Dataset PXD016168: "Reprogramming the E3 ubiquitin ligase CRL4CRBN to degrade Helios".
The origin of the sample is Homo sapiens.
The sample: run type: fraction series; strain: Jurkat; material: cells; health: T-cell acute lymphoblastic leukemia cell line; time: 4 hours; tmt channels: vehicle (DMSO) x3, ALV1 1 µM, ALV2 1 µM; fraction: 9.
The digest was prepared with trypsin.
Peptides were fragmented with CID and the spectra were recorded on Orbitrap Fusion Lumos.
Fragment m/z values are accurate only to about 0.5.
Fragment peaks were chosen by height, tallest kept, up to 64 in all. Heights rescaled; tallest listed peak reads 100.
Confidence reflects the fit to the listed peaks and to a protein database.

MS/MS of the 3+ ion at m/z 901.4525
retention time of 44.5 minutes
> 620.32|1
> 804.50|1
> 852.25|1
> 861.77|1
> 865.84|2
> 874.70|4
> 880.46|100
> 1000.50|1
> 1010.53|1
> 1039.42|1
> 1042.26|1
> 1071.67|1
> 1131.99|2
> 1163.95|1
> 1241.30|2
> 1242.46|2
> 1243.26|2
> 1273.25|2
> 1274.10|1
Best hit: (+229.16)-FGQGGAGPVGGQGPR(+14.02)GM(+15.99)GPGTPAGYGR [0.30]
Observed mass: 2701.336 Da
Peak assignments: none made